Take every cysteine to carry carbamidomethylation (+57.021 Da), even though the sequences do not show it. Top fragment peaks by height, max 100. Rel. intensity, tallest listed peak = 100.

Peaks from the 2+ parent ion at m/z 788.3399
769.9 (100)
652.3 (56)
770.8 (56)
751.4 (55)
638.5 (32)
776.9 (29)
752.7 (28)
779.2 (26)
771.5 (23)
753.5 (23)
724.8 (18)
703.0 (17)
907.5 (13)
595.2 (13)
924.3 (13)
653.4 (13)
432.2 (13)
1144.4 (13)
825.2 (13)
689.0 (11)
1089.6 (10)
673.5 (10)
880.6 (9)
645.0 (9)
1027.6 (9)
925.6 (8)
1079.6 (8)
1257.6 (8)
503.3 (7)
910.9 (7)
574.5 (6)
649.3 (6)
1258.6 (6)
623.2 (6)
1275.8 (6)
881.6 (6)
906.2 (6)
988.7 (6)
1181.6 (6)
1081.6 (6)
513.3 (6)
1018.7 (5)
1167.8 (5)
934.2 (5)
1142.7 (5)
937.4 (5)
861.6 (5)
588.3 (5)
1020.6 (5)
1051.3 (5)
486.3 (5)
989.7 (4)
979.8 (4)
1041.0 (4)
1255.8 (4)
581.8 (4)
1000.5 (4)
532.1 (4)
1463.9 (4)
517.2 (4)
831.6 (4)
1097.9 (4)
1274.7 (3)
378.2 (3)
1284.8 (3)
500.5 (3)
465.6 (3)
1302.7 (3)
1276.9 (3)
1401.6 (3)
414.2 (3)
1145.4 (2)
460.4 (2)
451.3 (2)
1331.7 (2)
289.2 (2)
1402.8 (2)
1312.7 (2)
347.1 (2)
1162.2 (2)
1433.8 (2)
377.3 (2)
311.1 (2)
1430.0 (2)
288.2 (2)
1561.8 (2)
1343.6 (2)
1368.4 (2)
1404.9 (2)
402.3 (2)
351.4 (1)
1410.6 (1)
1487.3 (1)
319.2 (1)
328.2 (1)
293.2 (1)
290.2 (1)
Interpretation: GNFDDFEVGYEQR (prob. 99%)
Elemental formula: C69H94N18O25
Mass error: +0.9 ppm
Observed mass: 1574.665 Da
Residues the ladder does not order: G1-N2, E11-Q12
Peak annotations:
ion	m/z
y3-H2O	414.2
y3	432.2
b5-NH3	532.1
y4	595.2
y5	652.3
y5 isotope	653.4
y11++	703.0
y6	751.4
parent-H2O++	779.2
b7	825.2
y7	880.6
y7 isotope	881.6
b8-NH3	907.5
b8	924.3
y8	1027.6
y9	1142.7
b10	1144.4
b10 isotope	1145.4
y10	1257.6
y10 isotope	1258.6
b12	1401.6
b12 isotope	1402.8

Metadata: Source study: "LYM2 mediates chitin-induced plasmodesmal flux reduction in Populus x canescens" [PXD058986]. The sample was taken from Populus tremula x Populus alba. Conditions of this sample: strain: INRA 717-1B4; material: leaf; extract: chitin bead affinity pull-down, SDS-PAGE gel slice in-gel tryptic digest. The proteins were cleaved with trypsin. Instrument used: LTQ Orbitrap Velos. Expect fragment mass errors of up to 0.5 m/z.